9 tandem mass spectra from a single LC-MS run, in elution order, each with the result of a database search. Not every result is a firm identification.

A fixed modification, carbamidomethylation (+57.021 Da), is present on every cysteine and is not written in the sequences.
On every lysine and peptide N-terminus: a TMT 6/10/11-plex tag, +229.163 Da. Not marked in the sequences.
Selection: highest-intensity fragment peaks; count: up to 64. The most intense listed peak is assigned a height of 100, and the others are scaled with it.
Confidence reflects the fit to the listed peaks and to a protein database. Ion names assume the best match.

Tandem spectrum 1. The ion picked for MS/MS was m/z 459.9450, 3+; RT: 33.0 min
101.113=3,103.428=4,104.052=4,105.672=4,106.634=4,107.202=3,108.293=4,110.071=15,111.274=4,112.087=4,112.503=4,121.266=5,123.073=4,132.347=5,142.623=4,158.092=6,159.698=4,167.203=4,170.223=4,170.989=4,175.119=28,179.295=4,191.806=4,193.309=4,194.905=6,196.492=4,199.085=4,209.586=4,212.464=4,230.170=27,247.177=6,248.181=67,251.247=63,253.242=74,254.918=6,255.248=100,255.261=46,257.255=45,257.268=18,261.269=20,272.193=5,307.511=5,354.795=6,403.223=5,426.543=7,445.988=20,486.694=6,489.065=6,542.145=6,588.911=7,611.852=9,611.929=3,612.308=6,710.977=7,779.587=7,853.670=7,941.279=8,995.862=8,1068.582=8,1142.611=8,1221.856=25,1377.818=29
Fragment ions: no ion series assigned
Proposed peptide: not identified
Neutral mass: 1376.813 Da

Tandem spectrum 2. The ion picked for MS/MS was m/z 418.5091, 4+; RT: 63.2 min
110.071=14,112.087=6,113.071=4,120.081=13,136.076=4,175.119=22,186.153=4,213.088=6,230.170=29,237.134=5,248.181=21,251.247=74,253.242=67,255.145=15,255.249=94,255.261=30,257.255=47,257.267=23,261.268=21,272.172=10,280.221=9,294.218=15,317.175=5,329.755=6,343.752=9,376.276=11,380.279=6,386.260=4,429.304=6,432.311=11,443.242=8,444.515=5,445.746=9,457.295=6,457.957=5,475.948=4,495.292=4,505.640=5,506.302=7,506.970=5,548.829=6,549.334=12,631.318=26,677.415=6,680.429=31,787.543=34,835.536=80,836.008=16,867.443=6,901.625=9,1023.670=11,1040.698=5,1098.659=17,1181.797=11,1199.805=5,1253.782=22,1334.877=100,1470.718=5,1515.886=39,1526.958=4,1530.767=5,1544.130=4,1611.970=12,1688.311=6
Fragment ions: immonium R-NH3 = 112.09 | immonium F = 120.08 | y1 = 175.12 | whole tag = 230.17 | y2-NH3 = 255.15 | y2 = 272.17 | b1++ = 294.22 | b2++ = 343.75 | y5 = 631.32 | b3 = 787.54 | precursor++ = 836.01 | y7-NH3 = 867.44 | b5-NH3 = 1023.67 | b5 = 1040.70
Proposed peptide: KVTPRPDFPR
ID confidence: fairly confident, 90%
Modifications: only the fixed ones
Chemical formula: C71[13C]8H129N19[15N]2O18
Explained intensity: 19%
Neutral mass: 1670.007 Da

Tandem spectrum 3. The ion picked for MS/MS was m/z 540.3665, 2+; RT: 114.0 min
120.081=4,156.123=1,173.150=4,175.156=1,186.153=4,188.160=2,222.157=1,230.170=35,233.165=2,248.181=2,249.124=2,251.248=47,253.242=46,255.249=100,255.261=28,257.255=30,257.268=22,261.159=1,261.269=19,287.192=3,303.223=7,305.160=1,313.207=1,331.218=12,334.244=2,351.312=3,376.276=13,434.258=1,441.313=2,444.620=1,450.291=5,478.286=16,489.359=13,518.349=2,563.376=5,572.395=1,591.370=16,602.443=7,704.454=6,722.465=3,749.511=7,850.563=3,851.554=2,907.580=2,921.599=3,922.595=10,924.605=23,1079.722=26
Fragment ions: no ion series assigned
Proposed peptide: unassigned
Neutral mass: 1078.718 Da

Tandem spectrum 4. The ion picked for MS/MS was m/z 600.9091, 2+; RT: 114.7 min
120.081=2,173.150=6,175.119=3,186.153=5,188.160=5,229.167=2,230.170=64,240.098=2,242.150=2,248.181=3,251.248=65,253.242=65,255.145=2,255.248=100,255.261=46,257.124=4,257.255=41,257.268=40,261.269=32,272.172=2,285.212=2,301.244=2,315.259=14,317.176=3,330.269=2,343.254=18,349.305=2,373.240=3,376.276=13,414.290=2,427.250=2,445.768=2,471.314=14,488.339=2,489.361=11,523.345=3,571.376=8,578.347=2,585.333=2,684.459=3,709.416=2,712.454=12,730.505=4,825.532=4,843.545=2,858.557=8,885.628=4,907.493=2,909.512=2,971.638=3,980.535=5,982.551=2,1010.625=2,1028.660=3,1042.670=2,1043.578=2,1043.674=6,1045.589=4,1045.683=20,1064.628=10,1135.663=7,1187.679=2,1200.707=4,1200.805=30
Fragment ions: whole tag = 230.17 | a1 = 315.26 | b1 = 343.25 | y1 = 376.28 | b2 = 414.29 | b3 = 471.31 | y2 = 489.36 | a5 = 684.46 | b5 = 712.45 | y4 = 730.51 | b6 = 825.53 | y6 = 858.56 | precursor = 1200.81
Proposed peptide: LAGQLIK
ID confidence: doubtful, 20%
Not ruled out: LAGQIIK - doubtful, 20%
The sequence fits with Ile and with Leu.
Neutral mass: 1199.804 Da

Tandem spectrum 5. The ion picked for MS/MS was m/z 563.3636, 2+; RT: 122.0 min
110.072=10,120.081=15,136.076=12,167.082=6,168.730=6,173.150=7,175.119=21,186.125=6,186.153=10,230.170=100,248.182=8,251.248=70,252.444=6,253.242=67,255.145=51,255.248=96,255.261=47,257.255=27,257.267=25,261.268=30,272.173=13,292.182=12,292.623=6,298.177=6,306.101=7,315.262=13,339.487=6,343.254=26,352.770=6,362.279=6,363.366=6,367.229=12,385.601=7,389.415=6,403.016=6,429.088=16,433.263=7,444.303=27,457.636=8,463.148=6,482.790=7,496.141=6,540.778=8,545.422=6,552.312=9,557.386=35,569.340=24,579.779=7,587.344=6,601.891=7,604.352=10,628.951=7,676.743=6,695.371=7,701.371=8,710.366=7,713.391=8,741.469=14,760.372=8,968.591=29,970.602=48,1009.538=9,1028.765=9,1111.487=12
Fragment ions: y1 = 175.12 | whole tag = 230.17 | y2-NH3 = 255.15 | y2 = 272.17 | internal IPS = 298.18 | a1 = 315.26 | b1 = 343.25 | b2 = 444.30 | y5-NH3 = 552.31 | b3 = 557.39 | y5 = 569.34 | b5 = 741.47
Proposed peptide: ITIPSLPR
ID confidence: leaning, 80%
Neutral mass: 1124.713 Da

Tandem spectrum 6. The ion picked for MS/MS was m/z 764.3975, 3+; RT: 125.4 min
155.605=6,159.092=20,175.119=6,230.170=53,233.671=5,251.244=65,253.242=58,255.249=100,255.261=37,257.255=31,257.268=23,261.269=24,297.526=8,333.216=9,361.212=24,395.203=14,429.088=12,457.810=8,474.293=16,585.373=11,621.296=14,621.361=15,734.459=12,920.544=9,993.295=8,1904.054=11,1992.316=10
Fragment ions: immonium W = 159.09 | y1 = 175.12 | whole tag = 230.17 | a1 = 333.22 | b1 = 361.21 | y3 = 395.20 | b2 = 474.29 | y5 = 621.30 | b3 = 621.36
Proposed peptide: MLFWACSTSKPEGYR
ID confidence: fairly confident, 90%
Modifications: only the fixed ones
Chemical formula: C98[13C]8H161N23[15N]2O27S2
Explained intensity: 28%
Neutral mass: 2290.171 Da

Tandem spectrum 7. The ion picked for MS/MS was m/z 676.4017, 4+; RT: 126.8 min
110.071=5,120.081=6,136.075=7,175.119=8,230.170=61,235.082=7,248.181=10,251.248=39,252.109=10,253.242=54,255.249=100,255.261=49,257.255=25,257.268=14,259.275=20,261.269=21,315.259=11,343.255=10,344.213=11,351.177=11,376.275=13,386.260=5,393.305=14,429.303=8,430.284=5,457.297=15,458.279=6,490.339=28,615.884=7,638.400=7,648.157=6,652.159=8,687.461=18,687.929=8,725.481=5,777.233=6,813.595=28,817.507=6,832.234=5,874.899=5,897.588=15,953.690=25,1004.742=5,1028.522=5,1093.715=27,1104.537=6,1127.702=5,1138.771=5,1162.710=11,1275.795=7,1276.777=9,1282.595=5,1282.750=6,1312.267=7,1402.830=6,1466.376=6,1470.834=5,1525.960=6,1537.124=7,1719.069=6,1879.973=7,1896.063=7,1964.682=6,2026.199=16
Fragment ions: no ion series assigned
Proposed peptide: unassigned
Neutral mass: 2701.578 Da

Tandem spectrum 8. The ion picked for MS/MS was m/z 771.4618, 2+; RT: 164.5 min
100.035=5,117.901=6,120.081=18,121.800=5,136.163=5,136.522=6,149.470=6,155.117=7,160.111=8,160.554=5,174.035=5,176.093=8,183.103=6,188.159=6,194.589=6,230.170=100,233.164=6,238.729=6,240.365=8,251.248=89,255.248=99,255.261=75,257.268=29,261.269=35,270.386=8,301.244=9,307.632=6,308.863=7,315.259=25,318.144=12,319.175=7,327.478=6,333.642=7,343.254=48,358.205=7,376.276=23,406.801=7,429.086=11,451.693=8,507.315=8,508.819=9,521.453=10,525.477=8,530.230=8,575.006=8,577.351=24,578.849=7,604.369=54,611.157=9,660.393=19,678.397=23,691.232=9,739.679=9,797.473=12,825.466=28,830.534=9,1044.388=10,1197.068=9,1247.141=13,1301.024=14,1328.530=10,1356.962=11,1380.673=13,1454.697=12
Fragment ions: immonium F = 120.08 | whole tag = 230.17 | a1 = 315.26 | b1 = 343.25 | y1 = 376.28 | y2 = 507.32 | b3 = 577.35 | y3 = 604.37 | b4-H2O = 660.39 | b4 = 678.40 | a5 = 797.47 | b5 = 825.47
Proposed peptide: LFSTFIPMK
ID confidence: fairly confident, 95%
Modifications: only the fixed ones
Chemical formula: C69[13C]8H122N12[15N]2O16S
Explained intensity: 35%
Neutral mass: 1540.909 Da

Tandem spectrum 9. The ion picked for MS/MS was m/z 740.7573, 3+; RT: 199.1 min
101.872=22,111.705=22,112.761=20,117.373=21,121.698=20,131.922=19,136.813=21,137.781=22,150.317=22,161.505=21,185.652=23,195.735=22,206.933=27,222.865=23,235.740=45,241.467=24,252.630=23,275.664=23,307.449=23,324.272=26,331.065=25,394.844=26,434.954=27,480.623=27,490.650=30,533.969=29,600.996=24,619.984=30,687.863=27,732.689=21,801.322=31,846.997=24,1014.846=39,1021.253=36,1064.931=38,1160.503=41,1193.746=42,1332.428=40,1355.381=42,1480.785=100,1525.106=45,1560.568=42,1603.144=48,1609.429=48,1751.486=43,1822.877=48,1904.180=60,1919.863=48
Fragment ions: no ion series assigned
Proposed peptide: no confident match
Neutral mass: 2219.250 Da

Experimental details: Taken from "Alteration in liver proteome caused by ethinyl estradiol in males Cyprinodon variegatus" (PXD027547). Taxonomy: Cyprinodon variegatus. Sample conditions: run type: fraction series; material: liver; sex: male; TMT mix: 5 ethinyl estradiol 100 ng/L pools and 5 solvent control (DMSO) pools; time: 7 days exposure. Digest: trypsin. MS instrument: LTQ Orbitrap Elite.